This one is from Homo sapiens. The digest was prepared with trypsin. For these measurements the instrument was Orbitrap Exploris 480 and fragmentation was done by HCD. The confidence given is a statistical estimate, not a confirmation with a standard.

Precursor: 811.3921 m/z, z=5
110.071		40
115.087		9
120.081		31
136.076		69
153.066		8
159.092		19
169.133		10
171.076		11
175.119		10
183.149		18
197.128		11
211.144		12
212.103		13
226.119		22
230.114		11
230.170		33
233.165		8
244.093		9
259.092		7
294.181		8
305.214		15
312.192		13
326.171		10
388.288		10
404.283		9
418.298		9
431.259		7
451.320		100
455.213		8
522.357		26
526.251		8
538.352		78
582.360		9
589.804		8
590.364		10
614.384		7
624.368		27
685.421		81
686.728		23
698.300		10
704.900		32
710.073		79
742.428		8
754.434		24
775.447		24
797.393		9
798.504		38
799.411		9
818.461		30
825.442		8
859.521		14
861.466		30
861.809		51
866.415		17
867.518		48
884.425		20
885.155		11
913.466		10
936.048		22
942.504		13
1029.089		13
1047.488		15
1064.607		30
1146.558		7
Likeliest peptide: [+304.2071]-FC[+57.0215]AGGSYVGEDC[+57.0215]PQWMVPITISTSEDPNQAK[+304.2071], probability 60%
Matched peaks:
451.32	y1
136.08	Imm-Y
120.08	Imm-F
522.36	y2
884.43	b6
159.09	Imm-W
866.42	b6-H2O
305.21	whole tag
1047.49	b7
312.19	internal-PIT
797.39	b5
294.18	internal-PIT-H2O
431.26	y5²⁺
1146.56	b8